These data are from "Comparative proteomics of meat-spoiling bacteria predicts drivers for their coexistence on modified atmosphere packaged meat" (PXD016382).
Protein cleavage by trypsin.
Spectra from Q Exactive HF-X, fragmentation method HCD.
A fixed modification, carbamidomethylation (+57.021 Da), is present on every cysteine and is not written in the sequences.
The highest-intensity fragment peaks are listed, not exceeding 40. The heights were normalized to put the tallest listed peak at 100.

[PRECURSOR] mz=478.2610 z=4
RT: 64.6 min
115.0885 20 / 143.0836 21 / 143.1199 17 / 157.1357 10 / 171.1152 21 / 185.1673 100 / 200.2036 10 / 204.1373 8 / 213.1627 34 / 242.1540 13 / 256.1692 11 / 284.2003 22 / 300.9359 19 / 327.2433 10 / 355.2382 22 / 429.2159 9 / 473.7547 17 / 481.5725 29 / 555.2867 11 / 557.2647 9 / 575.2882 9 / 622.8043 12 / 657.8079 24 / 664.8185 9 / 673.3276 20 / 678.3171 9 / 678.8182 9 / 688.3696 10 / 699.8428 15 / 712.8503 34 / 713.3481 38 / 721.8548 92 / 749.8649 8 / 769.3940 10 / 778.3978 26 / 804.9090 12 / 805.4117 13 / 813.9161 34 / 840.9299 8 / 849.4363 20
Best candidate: IVAALPTLEYILEQNGK with a calcium ion in place of two protons (+37.947 Da) (unlocalised) [45%]; or IVAALPTIEYILEQNGK and a calcium ion in place of two protons (+37.947 Da), position not fixed by the fragments [45%]
The sequence fits with Ile and with Leu.
Matched peaks, taking the likeliest candidate: [(204.1373, "y2"), (575.2882, "y5"), (688.3696, "y6"), (622.8043, "y10²⁺"), (673.3276, "y11²⁺"), (721.8548, "y12²⁺"), (778.3978, "y13²⁺"), (813.9161, "y14²⁺"), (849.4363, "y15²⁺"), (213.1627, "b2"), (284.2003, "b3"), (355.2382, "b4"), (429.2159, "y4-NH3"), (664.8185, "y11-NH3²⁺"), (712.8503, "y12-H2O²⁺"), (713.3481, "y12-NH3²⁺"), (769.3940, "y13-H2O²⁺"), (804.9090, "y14-H2O²⁺"), (840.9299, "y15-NH3²⁺"), (185.1673, "a2"), (327.2433, "a4"), (473.7547, "p-H2O⁴⁺"), (115.0885, "int. AA-CO"), (143.0836, "int. AA"), (143.1199, "int. VA-CO"), (171.1152, "int. VA"), (242.1540, "int. VAA"), (256.1692, "int. AAL"), (805.4117, "y14-H2O²⁺ iso1")]